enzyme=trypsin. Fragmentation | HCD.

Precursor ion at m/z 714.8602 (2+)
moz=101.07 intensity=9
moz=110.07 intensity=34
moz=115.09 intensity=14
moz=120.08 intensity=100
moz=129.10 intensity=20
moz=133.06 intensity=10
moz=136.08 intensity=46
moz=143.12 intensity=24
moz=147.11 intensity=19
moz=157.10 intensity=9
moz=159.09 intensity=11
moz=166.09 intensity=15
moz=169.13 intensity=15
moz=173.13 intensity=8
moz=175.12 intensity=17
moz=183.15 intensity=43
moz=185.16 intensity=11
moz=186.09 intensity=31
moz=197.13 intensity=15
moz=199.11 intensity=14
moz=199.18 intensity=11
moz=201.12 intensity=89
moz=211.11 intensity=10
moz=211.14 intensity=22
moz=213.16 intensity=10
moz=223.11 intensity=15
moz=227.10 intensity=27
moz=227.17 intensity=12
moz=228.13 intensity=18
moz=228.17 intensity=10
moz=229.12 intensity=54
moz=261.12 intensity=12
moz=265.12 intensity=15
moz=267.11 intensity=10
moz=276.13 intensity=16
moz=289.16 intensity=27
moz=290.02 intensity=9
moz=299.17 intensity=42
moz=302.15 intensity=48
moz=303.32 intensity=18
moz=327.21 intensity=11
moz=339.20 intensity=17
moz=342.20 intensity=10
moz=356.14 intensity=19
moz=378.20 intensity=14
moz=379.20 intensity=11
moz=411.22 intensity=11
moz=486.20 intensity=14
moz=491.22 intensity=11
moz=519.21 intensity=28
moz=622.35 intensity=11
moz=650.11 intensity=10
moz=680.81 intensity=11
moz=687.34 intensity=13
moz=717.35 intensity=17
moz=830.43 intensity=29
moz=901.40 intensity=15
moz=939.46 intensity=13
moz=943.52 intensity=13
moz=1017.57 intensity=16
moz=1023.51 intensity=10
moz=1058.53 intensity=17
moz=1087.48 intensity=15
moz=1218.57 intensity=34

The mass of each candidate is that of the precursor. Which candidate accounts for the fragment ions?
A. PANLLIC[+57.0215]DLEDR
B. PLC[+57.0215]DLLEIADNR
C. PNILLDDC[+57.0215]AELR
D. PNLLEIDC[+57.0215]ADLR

Candidate B, PLC[+57.0215]DLLEIADNR. Count the b and y ions that match: 1 for A, 9 for B, 1 for C and 1 for D.

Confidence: 0.99
Annotated peaks: 175.12 is y1 | 183.15 is a2 | 211.14 is b2 | 289.16 is y2 | 486.20 is b4 | 717.35 is y6 | 830.43 is y7 | 943.52 is y8 | 1058.53 is y9 | 1218.57 is y10